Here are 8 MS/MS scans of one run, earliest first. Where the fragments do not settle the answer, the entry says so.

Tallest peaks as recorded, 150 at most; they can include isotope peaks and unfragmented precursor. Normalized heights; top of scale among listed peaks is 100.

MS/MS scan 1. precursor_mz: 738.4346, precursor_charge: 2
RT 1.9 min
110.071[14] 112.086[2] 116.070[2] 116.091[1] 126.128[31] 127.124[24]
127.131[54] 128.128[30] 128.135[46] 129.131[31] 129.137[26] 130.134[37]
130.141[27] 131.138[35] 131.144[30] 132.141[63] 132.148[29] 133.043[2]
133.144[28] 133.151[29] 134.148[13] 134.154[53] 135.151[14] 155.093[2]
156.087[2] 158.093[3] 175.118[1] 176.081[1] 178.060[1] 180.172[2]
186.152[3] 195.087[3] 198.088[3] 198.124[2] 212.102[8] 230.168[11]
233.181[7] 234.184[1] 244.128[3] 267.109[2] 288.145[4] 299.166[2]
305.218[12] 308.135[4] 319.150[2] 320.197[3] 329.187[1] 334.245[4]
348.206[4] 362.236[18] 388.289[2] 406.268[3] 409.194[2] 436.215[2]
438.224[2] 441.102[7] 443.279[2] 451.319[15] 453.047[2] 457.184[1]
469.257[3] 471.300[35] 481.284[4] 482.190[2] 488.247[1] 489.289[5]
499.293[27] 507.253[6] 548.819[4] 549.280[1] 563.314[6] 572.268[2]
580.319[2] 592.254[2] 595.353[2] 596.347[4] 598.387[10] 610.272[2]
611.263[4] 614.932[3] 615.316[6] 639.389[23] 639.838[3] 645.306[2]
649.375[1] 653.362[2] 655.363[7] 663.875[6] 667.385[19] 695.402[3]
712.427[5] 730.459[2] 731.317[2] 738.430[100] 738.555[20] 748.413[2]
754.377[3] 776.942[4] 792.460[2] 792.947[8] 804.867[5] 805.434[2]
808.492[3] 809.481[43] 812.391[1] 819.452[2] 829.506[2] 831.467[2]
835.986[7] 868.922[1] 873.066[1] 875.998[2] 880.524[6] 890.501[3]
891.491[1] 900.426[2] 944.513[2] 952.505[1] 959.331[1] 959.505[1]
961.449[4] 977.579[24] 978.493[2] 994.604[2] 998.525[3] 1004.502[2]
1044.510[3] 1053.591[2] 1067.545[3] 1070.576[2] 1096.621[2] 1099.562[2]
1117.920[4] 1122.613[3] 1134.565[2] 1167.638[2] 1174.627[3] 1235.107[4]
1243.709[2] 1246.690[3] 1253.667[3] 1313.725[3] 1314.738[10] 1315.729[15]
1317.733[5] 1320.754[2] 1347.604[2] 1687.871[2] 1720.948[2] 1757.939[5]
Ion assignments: 451.32 = y1 +K[+304.2071] | 598.39 = y2 +F | 712.43 = y3 +N | 809.48 = y4 +P | 880.52 = y5 +A | 977.58 = y6 +P | 489.29 = y6^2 | 362.24 = b1 +[+304.2071]-G | 499.29 = b2 +H | 596.35 = b3 +P | 667.39 = b4 +A | 695.40 = y3-NH3 | 792.46 = y4-NH3 | 481.28 = b2-H2O | 649.38 = b4-H2O | 471.30 = a2 | 639.39 = a4 | 738.43 = parent^2 | 212.10 = int. PN | 110.07 = Imm-H | 126.13 = tag reporter | 127.12 = tag reporter | 127.13 = tag reporter | 128.13 = tag reporter | 128.14 = tag reporter | 129.13 = tag reporter | 129.14 = tag reporter | 130.13 = tag reporter | 130.14 = tag reporter | 131.14 = tag reporter | 131.14 = tag reporter | 132.14 = tag reporter | 132.15 = tag reporter | 133.14 = tag reporter | 133.15 = tag reporter | 134.15 = tag reporter | 134.15 = tag reporter | 135.15 = tag reporter
Peptide call: [+304.2071]-GHPAPNFK[+304.2071] - almost certain, 99%
Mods: a TMTpro tag on the N-terminus and a TMTpro tag on K8; Calculated mass: 1474.8542 Da; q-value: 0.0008; Specificity: one end was not made by the enzyme

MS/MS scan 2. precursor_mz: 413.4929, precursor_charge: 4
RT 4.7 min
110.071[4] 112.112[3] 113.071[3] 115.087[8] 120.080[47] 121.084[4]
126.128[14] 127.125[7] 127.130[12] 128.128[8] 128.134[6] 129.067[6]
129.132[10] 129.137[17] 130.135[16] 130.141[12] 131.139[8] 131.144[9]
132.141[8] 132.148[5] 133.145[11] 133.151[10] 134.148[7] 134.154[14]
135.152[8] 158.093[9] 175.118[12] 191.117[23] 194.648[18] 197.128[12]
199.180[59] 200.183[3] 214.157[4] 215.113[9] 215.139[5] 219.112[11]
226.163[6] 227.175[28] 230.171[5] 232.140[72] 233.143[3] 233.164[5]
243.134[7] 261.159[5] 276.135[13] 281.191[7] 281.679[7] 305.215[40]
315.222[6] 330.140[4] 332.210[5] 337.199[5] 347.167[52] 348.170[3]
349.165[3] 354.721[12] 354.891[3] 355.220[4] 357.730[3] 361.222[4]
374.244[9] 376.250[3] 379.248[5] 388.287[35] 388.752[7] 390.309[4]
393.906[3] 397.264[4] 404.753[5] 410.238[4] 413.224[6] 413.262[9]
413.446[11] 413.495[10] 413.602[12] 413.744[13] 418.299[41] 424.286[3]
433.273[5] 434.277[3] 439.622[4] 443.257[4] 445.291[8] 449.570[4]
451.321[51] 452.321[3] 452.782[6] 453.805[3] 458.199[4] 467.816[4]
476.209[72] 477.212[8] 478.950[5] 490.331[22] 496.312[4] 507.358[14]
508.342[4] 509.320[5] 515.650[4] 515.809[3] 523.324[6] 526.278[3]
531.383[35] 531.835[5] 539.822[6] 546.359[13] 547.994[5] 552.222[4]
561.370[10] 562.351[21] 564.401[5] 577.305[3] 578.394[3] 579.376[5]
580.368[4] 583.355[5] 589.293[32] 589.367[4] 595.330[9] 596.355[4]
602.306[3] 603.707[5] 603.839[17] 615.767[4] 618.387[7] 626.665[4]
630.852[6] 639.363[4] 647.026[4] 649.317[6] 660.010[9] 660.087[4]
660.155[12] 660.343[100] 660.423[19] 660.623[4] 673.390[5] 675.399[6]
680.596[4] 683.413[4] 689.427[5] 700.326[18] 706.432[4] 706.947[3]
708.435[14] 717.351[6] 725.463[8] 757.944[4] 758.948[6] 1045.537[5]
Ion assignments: 175.12 = y1 +R | 232.14 = y2 +G | 347.17 = y3 +D | 476.21 = y4 +E | 589.29 = y5 +L | 717.35 = y6 +Q | 603.84 = y8^2 +GK[+304.2071] | 639.36 = y9^2 +A | 227.18 = b2 +LI | 374.24 = b3 +F | 531.84 = b7^2 | 158.09 = y1-NH3 | 215.11 = y2-NH3 | 330.14 = y3-NH3 | 458.20 = y4-H2O | 700.33 = y6-NH3 | 595.33 = y8-NH3^2 | 630.85 = y9-NH3^2 | 523.32 = b7-NH3^2 | 579.38 = b8-H2O^2 | 199.18 = a2 | 413.50 = parent^4 | 276.14 = int. FAG | 561.37 = int. AGK[+304.2071] | 618.39 = int. GK[+304.2071]Q | 689.43 = int. AGK[+304.2071]Q | 708.44 = int. FAGK[+304.2071] | 120.08 = Imm-F | 305.22 = tag ion | 126.13 = tag reporter | 127.13 = tag reporter | 127.13 = tag reporter | 128.13 = tag reporter | 128.13 = tag reporter | 129.13 = tag reporter | 129.14 = tag reporter | 130.14 = tag reporter | 130.14 = tag reporter | 131.14 = tag reporter | 131.14 = tag reporter | 132.14 = tag reporter | 132.15 = tag reporter | 133.15 = tag reporter | 133.15 = tag reporter | 134.15 = tag reporter | 134.15 = tag reporter | 135.15 = tag reporter | 121.08 = Imm-F 13C | 200.18 = a2 13C | 233.14 = y2 13C | 348.17 = y3 13C | 413.74 = parent^4 13C | 477.21 = y4 13C
Peptide call: LIFAGK[+304.2071]QLEDGR - almost certain, 99%
Mods: a TMTpro tag on K6; Calculated mass: 1649.9425 Da; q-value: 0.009

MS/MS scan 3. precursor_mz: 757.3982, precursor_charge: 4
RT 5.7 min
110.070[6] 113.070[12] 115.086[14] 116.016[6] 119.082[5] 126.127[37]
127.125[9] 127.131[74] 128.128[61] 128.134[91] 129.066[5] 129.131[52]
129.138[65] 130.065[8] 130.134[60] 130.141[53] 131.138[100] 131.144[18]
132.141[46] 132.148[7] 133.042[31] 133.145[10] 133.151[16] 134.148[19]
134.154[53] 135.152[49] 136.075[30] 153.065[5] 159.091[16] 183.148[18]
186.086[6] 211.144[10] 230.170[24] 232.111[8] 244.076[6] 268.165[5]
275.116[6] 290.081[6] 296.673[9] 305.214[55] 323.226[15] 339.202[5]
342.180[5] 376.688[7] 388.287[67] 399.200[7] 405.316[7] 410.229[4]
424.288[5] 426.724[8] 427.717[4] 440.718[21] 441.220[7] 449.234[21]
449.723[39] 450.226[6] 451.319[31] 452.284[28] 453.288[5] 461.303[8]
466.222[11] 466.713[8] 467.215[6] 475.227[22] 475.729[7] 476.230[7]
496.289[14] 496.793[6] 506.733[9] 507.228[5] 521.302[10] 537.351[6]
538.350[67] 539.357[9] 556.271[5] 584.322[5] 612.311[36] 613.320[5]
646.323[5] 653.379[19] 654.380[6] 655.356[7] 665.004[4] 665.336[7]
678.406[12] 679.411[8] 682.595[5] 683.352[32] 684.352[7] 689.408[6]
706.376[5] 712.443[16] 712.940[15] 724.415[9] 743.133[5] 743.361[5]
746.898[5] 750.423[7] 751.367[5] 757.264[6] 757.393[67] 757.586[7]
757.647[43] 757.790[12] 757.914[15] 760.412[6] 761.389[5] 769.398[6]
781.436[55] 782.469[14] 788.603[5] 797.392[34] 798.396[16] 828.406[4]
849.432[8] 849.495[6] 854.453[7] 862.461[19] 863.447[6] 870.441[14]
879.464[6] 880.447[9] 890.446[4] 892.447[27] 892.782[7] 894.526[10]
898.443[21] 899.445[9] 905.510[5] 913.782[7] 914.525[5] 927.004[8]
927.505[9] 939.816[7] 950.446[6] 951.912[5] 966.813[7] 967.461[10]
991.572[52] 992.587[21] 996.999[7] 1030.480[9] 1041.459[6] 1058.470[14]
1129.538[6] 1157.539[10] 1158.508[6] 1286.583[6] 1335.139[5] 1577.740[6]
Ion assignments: 451.32 = y1 +K[+304.2071] | 538.35 = y2 +S | 653.38 = y3 +D | 724.42 = y4 +A | 781.44 = y5 +G | 894.53 = y6 +I | 991.57 = y7 +P | 496.29 = y7^2 | 712.44 = y8^2 +K[+304.2071] | 452.28 = b1 +[+304.2071]-F | 612.31 = b2 +C[+57.0215] | 683.35 = b3 +A | 797.39 = b4 +N | 898.44 = b5 +T | 1058.47 = b6 +C[+57.0215] | 1157.54 = b7 +V | 1286.58 = b8 +E | 665.34 = b3-H2O | 424.29 = a1 | 584.32 = a2 | 655.36 = a3 | 769.40 = a4 | 870.44 = a5 | 1030.48 = a6 | 1129.54 = a7 | 268.17 = int. PIG | 339.20 = int. PIGA | 133.04 = Imm-C(cam) | 305.21 = tag ion | 126.13 = tag reporter | 127.13 = tag reporter | 127.13 = tag reporter | 128.13 = tag reporter | 128.13 = tag reporter | 129.13 = tag reporter | 129.14 = tag reporter | 130.13 = tag reporter | 130.14 = tag reporter | 131.14 = tag reporter | 131.14 = tag reporter | 132.14 = tag reporter | 132.15 = tag reporter | 133.15 = tag reporter | 133.15 = tag reporter | 134.15 = tag reporter | 134.15 = tag reporter | 135.15 = tag reporter | 453.29 = b1 13C | 496.79 = y7^2 13C | 539.36 = y2 13C | 613.32 = b2 13C | 654.38 = y3 13C | 684.35 = b3 13C | 712.94 = y8^2 13C | 798.40 = b4 13C | 899.45 = b5 13C
Peptide call: [+304.2071]-FC[+57.0215]ANTC[+57.0215]VEC[+57.0215]RK[+304.2071]PIGADSK[+304.2071] at M+1 - highly likely, 90%
Mods: a TMTpro tag on the N-terminus, carbamidomethylation on C2, carbamidomethylation on C6, carbamidomethylation on C9, a TMTpro tag on K11 and a TMTpro tag on K18; Calculated mass: 3024.5765 Da; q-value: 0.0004

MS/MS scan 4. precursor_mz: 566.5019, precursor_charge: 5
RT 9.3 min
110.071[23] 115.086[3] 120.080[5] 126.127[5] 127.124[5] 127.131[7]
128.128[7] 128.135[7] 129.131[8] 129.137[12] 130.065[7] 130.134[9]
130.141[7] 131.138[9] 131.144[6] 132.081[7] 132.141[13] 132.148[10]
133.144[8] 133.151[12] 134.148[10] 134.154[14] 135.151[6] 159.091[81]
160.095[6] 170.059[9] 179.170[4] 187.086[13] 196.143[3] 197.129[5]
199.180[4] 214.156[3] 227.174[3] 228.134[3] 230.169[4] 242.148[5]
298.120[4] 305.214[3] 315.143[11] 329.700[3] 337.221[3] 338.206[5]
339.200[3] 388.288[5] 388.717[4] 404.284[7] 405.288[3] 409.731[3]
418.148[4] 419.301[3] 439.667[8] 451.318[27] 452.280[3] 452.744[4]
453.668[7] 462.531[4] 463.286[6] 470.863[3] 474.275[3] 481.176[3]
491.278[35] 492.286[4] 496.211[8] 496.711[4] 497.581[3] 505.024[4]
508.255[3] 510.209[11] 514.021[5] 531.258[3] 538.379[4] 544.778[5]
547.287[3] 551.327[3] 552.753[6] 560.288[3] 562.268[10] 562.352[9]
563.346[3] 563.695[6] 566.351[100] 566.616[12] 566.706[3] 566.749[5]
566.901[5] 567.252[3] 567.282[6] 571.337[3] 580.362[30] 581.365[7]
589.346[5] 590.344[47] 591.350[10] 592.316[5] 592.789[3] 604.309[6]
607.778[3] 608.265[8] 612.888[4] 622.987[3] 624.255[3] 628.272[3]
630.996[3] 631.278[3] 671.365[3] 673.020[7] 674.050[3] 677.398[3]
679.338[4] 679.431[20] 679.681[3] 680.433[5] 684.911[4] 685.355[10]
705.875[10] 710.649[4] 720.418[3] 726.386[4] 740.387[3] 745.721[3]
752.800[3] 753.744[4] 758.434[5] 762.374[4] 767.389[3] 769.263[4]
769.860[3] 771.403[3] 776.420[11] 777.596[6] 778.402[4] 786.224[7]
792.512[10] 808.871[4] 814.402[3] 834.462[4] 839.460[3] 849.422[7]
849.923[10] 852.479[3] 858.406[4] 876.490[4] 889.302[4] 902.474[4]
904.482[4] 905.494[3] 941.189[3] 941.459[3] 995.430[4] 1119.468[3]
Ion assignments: 451.32 = y1 +K[+304.2071] | 580.36 = y2 +E | 679.43 = y3 +V | 792.51 = y4 +L | 849.42 = y12^2 | 604.31 = y13^3 +L | 491.28 = b2 +[+304.2071]-GE | 590.34 = b3 +V | 776.42 = b4 +W | 904.48 = b5 +Q | 778.40 = b11^2 | 463.29 = a2 | 562.35 = a3 | 876.49 = a5 | 199.18 = int. LL-CO | 214.16 = int. QL-CO | 227.17 = int. LL | 242.15 = int. QL | 315.14 = int. WQ | 481.18 = int. HNND | 110.07 = Imm-H | 159.09 = Imm-W | 305.21 = tag ion | 126.13 = tag reporter | 127.12 = tag reporter | 127.13 = tag reporter | 128.13 = tag reporter | 128.14 = tag reporter | 129.13 = tag reporter | 129.14 = tag reporter | 130.13 = tag reporter | 130.14 = tag reporter | 131.14 = tag reporter | 131.14 = tag reporter | 132.14 = tag reporter | 132.15 = tag reporter | 133.14 = tag reporter | 133.15 = tag reporter | 134.15 = tag reporter | 134.15 = tag reporter | 135.15 = tag reporter | 160.10 = Imm-W 13C | 492.29 = b2 13C | 581.37 = y2 13C | 591.35 = b3 13C | 680.43 = y3 13C | 849.92 = y12^2 13C
Peptide call: [+304.2071]-GEVWQLLAGC[+57.0215]HNNDHLVEK[+304.2071] at M+1 - highly likely, 90%
Mods: a TMTpro tag on the N-terminus, carbamidomethylation on C10 and a TMTpro tag on K19; Calculated mass: 2826.4732 Da; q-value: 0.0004

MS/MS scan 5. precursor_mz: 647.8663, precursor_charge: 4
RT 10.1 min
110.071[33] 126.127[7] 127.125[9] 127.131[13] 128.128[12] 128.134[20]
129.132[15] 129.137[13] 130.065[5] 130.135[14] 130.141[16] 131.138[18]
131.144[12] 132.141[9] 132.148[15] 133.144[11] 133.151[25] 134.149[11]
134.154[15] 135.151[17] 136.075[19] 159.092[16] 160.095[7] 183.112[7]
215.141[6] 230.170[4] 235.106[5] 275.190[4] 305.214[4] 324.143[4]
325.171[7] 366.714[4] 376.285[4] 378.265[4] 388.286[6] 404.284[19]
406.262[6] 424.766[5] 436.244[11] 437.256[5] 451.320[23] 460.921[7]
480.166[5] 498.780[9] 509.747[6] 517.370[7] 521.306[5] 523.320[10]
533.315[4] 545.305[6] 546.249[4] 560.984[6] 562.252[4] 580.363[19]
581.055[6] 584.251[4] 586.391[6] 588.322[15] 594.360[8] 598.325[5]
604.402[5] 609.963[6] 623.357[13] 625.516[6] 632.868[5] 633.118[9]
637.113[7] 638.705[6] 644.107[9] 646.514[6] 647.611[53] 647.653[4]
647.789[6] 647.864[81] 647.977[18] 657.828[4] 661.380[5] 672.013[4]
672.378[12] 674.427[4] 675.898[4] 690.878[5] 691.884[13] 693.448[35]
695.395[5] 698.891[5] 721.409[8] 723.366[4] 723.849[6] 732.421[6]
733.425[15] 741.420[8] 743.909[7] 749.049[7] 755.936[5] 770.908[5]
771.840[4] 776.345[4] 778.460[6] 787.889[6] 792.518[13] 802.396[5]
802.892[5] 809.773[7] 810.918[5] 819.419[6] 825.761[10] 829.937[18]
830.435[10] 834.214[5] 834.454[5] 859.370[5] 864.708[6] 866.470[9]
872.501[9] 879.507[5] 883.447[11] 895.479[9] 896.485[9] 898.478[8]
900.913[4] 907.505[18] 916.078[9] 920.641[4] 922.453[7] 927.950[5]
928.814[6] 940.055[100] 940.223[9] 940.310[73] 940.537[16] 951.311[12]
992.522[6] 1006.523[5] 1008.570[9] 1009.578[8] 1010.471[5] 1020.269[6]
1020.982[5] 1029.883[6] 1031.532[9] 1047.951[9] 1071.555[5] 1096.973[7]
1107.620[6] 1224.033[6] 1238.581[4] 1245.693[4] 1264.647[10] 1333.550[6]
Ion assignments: 451.32 = y1 +K[+304.2071] | 580.36 = y2 +E | 693.45 = y3 +L | 792.52 = y4 +V | 560.98 = y11^3 | 992.52 = y14^2 +SSE | 404.28 = b1 +[+304.2071]-V | 517.37 = b2 +L | 604.40 = b3 +S | 778.46 = b5 +SS | 907.51 = b6 +E | 1107.62 = b8 +IS | 672.38 = b10^2 +VH | 829.94 = b12^2 +WE | 898.48 = b13^2 +H | 521.31 = y6-NH3^2 | 896.49 = y12-H2O^2 | 586.39 = b3-H2O | 376.29 = a1 | 879.51 = a6 | 647.61 = parent^4 | 110.07 = Imm-H | 159.09 = Imm-W | 305.21 = tag ion | 126.13 = tag reporter | 127.13 = tag reporter | 127.13 = tag reporter | 128.13 = tag reporter | 128.13 = tag reporter | 129.13 = tag reporter | 129.14 = tag reporter | 130.14 = tag reporter | 130.14 = tag reporter | 131.14 = tag reporter | 131.14 = tag reporter | 132.14 = tag reporter | 132.15 = tag reporter | 133.14 = tag reporter | 133.15 = tag reporter | 134.15 = tag reporter | 134.15 = tag reporter | 135.15 = tag reporter | 647.86 = parent^4 13C | 830.44 = b12^2 13C
Peptide call: [+304.2071]-VLSSSEISVHWEHVLEK[+304.2071] at M+1 - almost certain, 99%
Mods: a TMTpro tag on the N-terminus and a TMTpro tag on K17; Calculated mass: 2586.4303 Da; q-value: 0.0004

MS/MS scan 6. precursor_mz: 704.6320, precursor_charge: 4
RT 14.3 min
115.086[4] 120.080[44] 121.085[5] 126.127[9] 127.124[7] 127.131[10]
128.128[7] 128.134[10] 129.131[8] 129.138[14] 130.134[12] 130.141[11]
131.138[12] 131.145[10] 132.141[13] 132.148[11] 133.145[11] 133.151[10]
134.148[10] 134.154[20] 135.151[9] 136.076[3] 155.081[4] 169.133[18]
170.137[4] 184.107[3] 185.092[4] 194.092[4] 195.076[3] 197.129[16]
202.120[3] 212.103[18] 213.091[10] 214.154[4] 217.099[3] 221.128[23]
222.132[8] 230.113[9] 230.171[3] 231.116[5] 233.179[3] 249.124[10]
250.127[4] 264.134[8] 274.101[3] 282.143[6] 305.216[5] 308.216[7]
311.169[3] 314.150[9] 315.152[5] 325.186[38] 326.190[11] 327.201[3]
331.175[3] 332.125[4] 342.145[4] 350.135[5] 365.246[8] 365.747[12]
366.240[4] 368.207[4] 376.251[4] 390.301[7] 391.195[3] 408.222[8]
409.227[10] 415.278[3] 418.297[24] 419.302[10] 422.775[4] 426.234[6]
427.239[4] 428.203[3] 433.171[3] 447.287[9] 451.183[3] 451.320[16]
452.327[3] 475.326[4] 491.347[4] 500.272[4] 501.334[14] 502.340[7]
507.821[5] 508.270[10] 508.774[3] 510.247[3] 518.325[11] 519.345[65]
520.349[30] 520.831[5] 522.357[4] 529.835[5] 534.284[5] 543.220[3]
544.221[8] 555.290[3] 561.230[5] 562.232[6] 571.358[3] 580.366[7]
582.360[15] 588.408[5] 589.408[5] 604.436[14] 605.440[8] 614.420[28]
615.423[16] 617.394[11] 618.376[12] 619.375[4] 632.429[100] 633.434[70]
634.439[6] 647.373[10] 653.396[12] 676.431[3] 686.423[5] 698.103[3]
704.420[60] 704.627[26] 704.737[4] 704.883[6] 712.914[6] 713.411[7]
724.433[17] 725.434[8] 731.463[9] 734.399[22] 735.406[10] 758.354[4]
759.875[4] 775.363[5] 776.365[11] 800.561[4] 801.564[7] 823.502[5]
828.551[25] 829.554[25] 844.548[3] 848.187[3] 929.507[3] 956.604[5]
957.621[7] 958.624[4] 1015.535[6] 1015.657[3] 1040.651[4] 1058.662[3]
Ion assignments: 451.32 = y1 +K[+304.2071] | 582.36 = y2 +M | 653.40 = y3 +A | 327.20 = y3^2 | 724.43 = y4 +A | 823.50 = y5 +V | 534.28 = b2 +[+304.2071]-ND | 647.37 = b3 +L | 734.40 = b4 +S | 1015.54 = b7-H2O | 305.22 = tag ion | 126.13 = tag reporter | 127.12 = tag reporter | 127.13 = tag reporter | 128.13 = tag reporter | 128.13 = tag reporter | 129.13 = tag reporter | 129.14 = tag reporter | 130.13 = tag reporter | 130.14 = tag reporter | 131.14 = tag reporter | 131.15 = tag reporter | 132.14 = tag reporter | 132.15 = tag reporter | 133.15 = tag reporter | 133.15 = tag reporter | 134.15 = tag reporter | 134.15 = tag reporter | 135.15 = tag reporter | 452.33 = y1 13C | 725.43 = y4 13C | 735.41 = b4 13C
Peptide call: [+304.2071]-NDLSPTTVMSEGARN[+0.9840]IVAAMK[+304.2071] at M+1 - highly likely, 85%; or none of these - less likely, 15%
Mods: a TMTpro tag on the N-terminus, deamidation on N15 and a TMTpro tag on K21; Calculated mass: 2813.4912 Da

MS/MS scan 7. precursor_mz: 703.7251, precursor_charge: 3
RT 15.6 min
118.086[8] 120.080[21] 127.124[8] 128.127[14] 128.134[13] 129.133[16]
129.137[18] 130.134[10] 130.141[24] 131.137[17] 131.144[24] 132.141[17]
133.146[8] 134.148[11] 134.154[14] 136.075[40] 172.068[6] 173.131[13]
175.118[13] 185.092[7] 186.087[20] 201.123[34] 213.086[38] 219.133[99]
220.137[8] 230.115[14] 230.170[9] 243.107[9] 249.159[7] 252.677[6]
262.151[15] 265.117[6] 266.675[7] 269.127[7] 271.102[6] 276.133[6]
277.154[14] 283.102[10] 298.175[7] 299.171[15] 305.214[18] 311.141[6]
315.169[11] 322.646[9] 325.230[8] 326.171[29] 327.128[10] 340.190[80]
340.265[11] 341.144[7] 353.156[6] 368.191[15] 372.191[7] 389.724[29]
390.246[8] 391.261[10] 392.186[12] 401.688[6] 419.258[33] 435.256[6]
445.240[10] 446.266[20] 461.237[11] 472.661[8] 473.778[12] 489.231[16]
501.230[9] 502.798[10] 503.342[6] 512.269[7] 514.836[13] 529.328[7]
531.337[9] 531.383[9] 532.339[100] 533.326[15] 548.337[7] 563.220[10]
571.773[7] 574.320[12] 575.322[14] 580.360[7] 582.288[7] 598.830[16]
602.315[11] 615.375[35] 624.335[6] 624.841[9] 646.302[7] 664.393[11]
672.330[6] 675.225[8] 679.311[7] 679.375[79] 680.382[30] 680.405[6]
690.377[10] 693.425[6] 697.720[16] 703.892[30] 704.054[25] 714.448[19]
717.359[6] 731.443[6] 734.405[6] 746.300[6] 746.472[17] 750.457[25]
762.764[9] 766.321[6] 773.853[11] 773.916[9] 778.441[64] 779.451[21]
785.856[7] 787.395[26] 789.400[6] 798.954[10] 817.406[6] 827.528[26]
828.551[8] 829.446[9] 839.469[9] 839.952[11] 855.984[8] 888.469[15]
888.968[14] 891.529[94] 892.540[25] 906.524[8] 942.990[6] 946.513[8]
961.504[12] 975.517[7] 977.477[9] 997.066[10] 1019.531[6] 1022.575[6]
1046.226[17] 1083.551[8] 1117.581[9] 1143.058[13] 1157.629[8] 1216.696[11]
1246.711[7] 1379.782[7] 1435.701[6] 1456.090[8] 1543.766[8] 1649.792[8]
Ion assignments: 118.09 = y1 +V | 219.13 = y2 +T | 419.26 = b1 +[+304.2071]-N | 532.34 = b2 +I | 679.38 = b3 +M[+15.9949] | 778.44 = b4 +V | 891.53 = b5 +I | 1216.70 = b8 +PDL | 201.12 = y2-H2O | 615.38 = b3-CH4SO | 714.45 = b4-CH4SO | 827.53 = b5-CH4SO | 391.26 = a1 | 697.72 = parent-H2O^3 | 186.09 = int. AGG | 243.11 = int. NAG | 299.17 = int. LNA | 326.17 = int. IPD | 489.23 = int. PDLY | 602.32 = int. PDLYL | 136.08 = Imm-Y | 305.21 = tag ion | 127.12 = tag reporter | 128.13 = tag reporter | 128.13 = tag reporter | 129.13 = tag reporter | 129.14 = tag reporter | 130.13 = tag reporter | 130.14 = tag reporter | 131.14 = tag reporter | 131.14 = tag reporter | 132.14 = tag reporter | 133.15 = tag reporter | 134.15 = tag reporter | 134.15 = tag reporter | 220.14 = y2 13C | 680.38 = b3 13C | 779.45 = b4 13C | 892.54 = b5 13C
Peptide call: [+304.2071]-NIM[+15.9949]VIPDLYLNAGGVTV - almost certain, 99%
Mods: a TMTpro tag on the N-terminus and oxidation on M3; Calculated mass: 2108.1512 Da; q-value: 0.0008; Specificity: one end was not made by the enzyme

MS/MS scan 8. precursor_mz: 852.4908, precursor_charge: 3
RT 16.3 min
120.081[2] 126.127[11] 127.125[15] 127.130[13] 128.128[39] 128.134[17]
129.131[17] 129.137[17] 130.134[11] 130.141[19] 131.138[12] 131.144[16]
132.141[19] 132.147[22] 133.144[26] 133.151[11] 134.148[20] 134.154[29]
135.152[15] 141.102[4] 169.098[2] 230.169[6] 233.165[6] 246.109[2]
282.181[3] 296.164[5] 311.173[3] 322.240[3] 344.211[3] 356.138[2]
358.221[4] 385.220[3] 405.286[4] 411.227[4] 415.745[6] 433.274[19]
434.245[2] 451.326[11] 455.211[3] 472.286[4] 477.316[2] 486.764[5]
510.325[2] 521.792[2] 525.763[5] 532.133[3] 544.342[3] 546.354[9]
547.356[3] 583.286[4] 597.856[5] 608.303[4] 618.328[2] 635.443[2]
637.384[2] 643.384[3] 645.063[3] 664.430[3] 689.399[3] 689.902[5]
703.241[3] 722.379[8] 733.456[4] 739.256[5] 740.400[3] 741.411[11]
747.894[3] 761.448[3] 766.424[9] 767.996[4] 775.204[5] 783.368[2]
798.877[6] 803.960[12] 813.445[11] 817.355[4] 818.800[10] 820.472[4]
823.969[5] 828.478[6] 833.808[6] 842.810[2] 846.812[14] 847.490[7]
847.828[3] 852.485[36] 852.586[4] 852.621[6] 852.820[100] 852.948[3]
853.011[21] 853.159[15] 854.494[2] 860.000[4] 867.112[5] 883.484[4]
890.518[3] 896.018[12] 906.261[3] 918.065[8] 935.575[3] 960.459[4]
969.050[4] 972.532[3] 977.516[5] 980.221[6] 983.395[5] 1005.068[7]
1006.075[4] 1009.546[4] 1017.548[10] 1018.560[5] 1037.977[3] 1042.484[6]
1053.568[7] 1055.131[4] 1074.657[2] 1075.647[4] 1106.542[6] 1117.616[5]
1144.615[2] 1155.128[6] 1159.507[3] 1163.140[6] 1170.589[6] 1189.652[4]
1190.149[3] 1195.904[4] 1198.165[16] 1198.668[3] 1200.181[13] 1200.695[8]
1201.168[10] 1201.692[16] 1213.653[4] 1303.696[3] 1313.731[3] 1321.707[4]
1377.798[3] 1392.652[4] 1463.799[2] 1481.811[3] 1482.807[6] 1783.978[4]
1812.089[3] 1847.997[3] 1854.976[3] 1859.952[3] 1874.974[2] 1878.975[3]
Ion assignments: nothing assigned
Peptide call: no peptide assigned

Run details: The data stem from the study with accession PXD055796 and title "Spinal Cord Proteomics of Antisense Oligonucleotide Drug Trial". Taxonomy: Homo sapiens. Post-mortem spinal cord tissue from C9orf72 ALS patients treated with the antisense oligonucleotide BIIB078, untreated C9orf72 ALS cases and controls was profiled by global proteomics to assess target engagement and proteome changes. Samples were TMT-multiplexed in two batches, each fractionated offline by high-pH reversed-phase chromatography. Digestion protease: trypsin. The measurements used Orbitrap Astral as the mass spectrometer and HCD for fragmentation.